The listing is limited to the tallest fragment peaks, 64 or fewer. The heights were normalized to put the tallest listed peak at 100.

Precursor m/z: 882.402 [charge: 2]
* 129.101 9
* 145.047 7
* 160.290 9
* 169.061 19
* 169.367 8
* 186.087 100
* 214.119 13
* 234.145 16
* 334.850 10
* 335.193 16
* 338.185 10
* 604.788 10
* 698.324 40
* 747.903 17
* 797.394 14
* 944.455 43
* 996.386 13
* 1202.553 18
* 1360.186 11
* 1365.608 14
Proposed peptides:
1. GQVNYEEFVTMMTSK, 99%
Modified residues: none; Formula: C76H118N18O26S2; Theoretical neutral mass: 1762.7906 Da; Matched intensity: 76%; Cleavages seen: 8 of 14; Measured neutral mass: 1762.789 Da; Termini: one end was not made by the enzyme; Order taken from the database: G1-Q2, V3-N4, T10-M12, S14-K15
Labelled peaks: [(129.10, "y1-H2O+"), (169.06, "b2-NH3+"), (186.09, "b2+"), (214.12, "int(VN)"), (234.15, "y2+"), (335.19, "y3+"), (698.32, "y6+"), (797.39, "y7+"), (944.46, "y8+"), (1202.55, "y10+"), (1365.61, "y11+")]

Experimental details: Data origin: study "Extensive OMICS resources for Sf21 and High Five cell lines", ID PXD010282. Organisms in this study: Spodoptera frugiperda and Trichoplusia ni. Experimental condition: strain: High Five; material: cells; extract: tryptic peptides, high pH reversed-phase prefractionated; method: MaxQuant Andromeda peak list, HCD FTMS. The protease here was trypsin. Fragments with a clear isotope pattern were recalculated as singly charged ions.